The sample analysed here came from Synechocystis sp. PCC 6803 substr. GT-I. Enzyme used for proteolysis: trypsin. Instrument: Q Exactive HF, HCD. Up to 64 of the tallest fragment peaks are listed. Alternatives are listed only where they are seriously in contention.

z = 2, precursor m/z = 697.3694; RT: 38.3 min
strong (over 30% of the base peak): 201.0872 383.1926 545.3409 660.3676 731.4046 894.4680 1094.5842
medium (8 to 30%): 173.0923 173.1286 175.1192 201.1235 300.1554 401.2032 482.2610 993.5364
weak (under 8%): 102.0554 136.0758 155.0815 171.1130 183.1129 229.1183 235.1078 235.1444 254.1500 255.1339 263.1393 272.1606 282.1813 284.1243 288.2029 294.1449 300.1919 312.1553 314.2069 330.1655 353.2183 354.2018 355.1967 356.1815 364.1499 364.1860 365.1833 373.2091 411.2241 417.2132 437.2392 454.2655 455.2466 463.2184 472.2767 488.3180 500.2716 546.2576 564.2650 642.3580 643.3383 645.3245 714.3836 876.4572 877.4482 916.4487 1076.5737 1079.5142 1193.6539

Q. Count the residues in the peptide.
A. Residues: 13.

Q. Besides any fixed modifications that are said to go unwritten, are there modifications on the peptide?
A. Yes. Mods: deamidation on N8.

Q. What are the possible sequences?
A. AEVTVYAN[Deamidated]GTVIR
Chance of being right: 99%
Other candidates: none

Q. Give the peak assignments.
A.
E immonium: 102.0554
Y immonium: 136.0758
a2: 173.0923
int(VT-CO): 173.1286
y1: 175.1192
int(VT-H2O): 183.1129
b2: 201.0872
int(VT): 201.1235
int(EV): 229.1183
int(YA): 235.1078
int(VY-CO): 235.1444
int(VY): 263.1393
a3: 272.1606
int(VTV-H2O): 282.1813
y2: 288.2029
b3: 300.1554
int(VTV): 300.1919
int(EVT-H2O): 312.1553
int(TVI): 314.2069
int(EVT): 330.1655
int(TVY): 364.1860
a4: 373.2091
b4-H2O: 383.1926
b4: 401.2032
a5: 472.2767
b5-H2O: 482.2610
y4: 488.3180
b5: 500.2716
y5: 545.3409
y6-H2O: 642.3580
y6-NH3: 643.3383
b6-H2O: 645.3245
y6: 660.3676
y7-NH3: 714.3836
y7: 731.4046
y8-H2O: 876.4572
y8-NH3: 877.4482
y8: 894.4680
y9: 993.5364
y10-H2O: 1076.5737
y10: 1094.5842
y11: 1193.6539

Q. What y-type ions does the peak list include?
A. y1, y2, y4, y5, y6, y7, y8, y9, y10 and y11.

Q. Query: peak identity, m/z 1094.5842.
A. m/z 1094.5842 = y10; the last 10 residues (TVYANGTVIR), charge 1+.

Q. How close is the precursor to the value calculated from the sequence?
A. Computed m/z 697.3697, giving -0.5 ppm error.